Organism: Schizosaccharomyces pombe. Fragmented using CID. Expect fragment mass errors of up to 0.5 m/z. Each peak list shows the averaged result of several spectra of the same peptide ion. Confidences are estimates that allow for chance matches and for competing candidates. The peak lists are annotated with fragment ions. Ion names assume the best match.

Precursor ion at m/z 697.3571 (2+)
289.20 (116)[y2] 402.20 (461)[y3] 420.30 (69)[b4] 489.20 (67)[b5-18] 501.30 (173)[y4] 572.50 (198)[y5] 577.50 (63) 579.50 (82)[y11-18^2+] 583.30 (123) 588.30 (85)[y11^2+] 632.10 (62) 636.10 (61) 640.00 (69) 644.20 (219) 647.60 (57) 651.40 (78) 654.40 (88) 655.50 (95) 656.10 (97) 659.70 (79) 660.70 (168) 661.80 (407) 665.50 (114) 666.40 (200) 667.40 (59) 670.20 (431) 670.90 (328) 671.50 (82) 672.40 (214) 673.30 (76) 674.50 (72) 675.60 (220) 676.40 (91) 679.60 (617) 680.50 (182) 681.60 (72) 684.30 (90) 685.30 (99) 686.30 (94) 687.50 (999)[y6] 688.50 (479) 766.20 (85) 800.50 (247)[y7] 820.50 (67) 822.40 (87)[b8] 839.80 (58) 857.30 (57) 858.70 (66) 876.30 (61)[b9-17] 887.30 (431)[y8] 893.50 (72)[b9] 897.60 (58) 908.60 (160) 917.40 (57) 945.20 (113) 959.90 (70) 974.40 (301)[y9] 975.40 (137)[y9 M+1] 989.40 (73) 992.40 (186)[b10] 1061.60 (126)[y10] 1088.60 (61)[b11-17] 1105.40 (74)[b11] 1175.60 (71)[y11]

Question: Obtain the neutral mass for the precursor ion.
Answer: That works out to 1392.700 Da: (m/z − 1.00728) × 2.

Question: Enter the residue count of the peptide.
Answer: 13 residues.

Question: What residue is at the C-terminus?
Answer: Residue: arginine (R).

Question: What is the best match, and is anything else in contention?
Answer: FANSSSIDAVLNR
Confidence: high

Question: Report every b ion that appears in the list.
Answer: b4, b8, b9, b10 and b11.